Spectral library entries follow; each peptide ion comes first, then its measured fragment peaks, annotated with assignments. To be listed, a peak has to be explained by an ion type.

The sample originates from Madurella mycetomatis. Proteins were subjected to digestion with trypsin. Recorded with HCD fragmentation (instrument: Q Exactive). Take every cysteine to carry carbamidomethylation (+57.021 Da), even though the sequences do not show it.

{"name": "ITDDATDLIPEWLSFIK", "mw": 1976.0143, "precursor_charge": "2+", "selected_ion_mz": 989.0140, "peaks": [[187.144,11,"a_2"],[197.128,12,"b_2-H2O"],[199.108,10,"int. PE-CO"],[215.139,17,"b_2"],[217.081,20,"int. TD"],[227.102,49,"int. PE"],[231.061,10,"int. DD"],[260.197,11,"y_2"],[270.108,11,"int. DAT-H2O"],[288.119,10,"int. DAT"],[302.098,10,"int. DDA"],[330.165,17,"b_3"],[332.109,42,"int. TDD"],[340.187,13,"int. IPE"],[403.145,30,"int. TDDA"],[407.265,12,"y_3"],[413.181,50,"int. PEW"],[445.195,13,"b_4"],[494.297,36,"y_4"],[516.234,14,"b_5"],[526.266,29,"int. IPEW"],[607.380,15,"y_5"],[613.294,12,"int. PEWLS"],[714.295,13,"b_7-H2O"],[760.364,12,"int. PEWLSF"],[793.464,17,"y_6"],[1019.555,100,"y_8"]]}
Chance of being right: 99%